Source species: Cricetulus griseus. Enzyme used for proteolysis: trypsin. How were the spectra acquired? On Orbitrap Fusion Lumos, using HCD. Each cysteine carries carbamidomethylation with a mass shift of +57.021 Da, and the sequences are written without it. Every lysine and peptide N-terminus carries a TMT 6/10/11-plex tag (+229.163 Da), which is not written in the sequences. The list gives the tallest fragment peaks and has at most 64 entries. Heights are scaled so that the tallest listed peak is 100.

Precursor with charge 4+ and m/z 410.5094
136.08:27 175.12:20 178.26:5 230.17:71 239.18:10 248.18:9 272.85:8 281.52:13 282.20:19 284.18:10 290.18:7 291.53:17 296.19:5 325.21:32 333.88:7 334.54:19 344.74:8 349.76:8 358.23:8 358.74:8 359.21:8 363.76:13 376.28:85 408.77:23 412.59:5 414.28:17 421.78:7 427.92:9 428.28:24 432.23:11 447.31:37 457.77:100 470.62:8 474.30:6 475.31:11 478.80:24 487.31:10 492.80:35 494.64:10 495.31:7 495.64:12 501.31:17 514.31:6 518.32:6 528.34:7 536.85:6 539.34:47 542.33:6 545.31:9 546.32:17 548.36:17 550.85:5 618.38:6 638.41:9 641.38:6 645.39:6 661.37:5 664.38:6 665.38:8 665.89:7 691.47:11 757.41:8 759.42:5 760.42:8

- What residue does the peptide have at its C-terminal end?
  Residue: lysine (K).

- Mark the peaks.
  376.28 y1 +K, 539.34 y2 +Y, 638.41 y3 +V, 291.53 b3^3 +RKE, 501.31 b4^2 +E, 334.54 b4^3, 550.85 b5^2 +V, 618.38 y6-H2O^2, 363.76 b2-NH3^2, 428.28 b3-NH3^2, 492.80 b4-NH3^2, 542.33 b5-NH3^2, 136.08 Y immonium, 230.17 cleaved tag

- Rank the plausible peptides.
  RKEEVYK
Confidence in the match: 0.95

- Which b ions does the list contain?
  b3, b4 and b5.

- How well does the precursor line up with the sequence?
  Expected m/z 410.5091; deviation +0.7 ppm.

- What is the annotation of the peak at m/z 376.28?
  m/z 376.28 is due to y1, that is, the last residue (K), charge 1+.